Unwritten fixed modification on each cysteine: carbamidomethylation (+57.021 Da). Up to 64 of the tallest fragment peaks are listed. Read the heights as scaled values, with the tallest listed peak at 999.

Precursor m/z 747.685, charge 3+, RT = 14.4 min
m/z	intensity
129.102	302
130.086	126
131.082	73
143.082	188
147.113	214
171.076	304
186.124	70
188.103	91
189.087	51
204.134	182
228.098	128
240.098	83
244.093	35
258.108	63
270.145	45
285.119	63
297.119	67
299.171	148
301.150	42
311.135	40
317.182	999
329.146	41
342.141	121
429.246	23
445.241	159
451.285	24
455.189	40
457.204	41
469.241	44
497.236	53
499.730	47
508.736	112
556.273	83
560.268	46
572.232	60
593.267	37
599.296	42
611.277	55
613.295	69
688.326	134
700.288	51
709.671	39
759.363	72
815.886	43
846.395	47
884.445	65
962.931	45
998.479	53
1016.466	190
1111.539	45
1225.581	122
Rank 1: GGP[Oxidation]GGP[Oxidation]GVKGDKGEP[Oxidation]GSAGADGAP[Oxidation]GK
Probability correct: 70%
Could also be: something unlisted 30%
Precursor neutral mass: 2240.033 Da
Ion assignments: 147.113 (y1); 204.134 (y2); 317.182 (y3); 445.241 (y5); 560.268 (y6); 688.326 (y8); 759.363 (y9); 846.395 (y10); 1016.466 (y12); 508.736 (y12++); 815.886 (y18++); 709.671 (y24+++); 228.098 (b3); 285.119 (b4); 342.141 (b5); 455.189 (b6); 611.277 (b8); 1225.581 (b14); 613.295 (b14++); 962.931 (b23++); 129.102 (y1-H2O); 130.086 (y1-NH3); 186.124 (y2-H2O); 299.171 (y3-H2O); 499.730 (y12-H2O++); 998.479 (y23-H2O++); 593.267 (b8-H2O); 143.082 (int. GP[Oxidation]-CO); 171.076 (int. GP[Oxidation]); 240.098 (int. P[Oxidation]GS-H2O); 244.093 (int. GAD); 258.108 (int. P[Oxidation]GS); 270.145 (int. P[Oxidation]GV); 301.150 (int. KGD); 329.146 (int. P[Oxidation]GSA); 429.246 (int. KGDK); 457.204 (int. P[Oxidation]GSAGA); 497.236 (int. P[Oxidation]GGP[Oxidation]GV)

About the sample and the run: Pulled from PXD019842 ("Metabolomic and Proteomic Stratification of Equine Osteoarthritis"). Source organism: Equus caballus. Conditions of this sample: material: synovial fluid; extract: native (no depletion). Proteins were cut into peptides with trypsin. Instrument: Q Exactive.